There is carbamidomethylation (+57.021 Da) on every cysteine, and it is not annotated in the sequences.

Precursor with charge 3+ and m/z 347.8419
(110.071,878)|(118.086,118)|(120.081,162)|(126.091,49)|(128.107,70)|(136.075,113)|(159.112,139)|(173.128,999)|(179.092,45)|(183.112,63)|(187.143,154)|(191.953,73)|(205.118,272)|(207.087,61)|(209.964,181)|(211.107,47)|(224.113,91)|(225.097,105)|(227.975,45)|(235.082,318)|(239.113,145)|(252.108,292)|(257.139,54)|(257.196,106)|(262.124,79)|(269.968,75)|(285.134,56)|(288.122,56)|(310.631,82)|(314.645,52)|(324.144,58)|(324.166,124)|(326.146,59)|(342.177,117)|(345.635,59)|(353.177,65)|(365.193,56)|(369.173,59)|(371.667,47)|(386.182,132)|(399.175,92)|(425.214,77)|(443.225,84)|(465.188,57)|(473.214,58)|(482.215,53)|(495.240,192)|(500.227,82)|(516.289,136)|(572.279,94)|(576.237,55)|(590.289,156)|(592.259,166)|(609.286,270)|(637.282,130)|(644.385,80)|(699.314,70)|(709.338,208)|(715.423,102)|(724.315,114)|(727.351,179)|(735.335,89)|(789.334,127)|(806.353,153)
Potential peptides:
1. SLNHFTHSV, 0.99
Formula: C46H68N14O14 | Calculated monoisotopic mass: 1040.5039 Da | Explained intensity: 56% | Bond coverage: 6 of 8 | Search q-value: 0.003
Fragment assignments:
mz,ion
173.13,a(2)
110.07,imm(H)
252.11,int. NH
205.12,y(2)
709.34,y(6)-H2O
727.35,y(6)
120.08,imm(F)
590.29,y(5)
239.11,int. TH
386.18,int. HFT
324.17,y(3)-H2O
118.09,y(1)
342.18,y(3)
225.10,int. HS
572.28,y(5)-H2O
399.18,int. NHF
224.11,int. NH-CO
443.23,y(4)
500.23,int. NHFT
425.21,y(4)-H2O
183.11,b(2)-H2O
207.09,int. HS-H2O
326.15,int. THS
473.21,int. FTHS
365.19,int. LNH
285.13,int. HF
257.14,int. HF-CO

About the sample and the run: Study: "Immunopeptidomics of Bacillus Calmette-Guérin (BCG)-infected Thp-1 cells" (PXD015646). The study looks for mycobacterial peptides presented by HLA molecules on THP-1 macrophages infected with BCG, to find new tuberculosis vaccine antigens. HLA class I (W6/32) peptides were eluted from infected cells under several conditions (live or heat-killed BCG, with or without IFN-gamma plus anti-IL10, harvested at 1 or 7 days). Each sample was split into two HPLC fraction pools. Sample details: organism: Homo sapiens infected with Mycobacterium bovis BCG; strain: THP-1; material: macrophage-like cells (PMA-differentiated); treatment: infection with BCG-GFP; extract: HLA class I-bound peptides (W6/32 immunoprecipitation); fraction: pooled even HPLC fractions. No protease step here; the peptides were measured undigested. What were the spectra measured on? Orbitrap Fusion Lumos.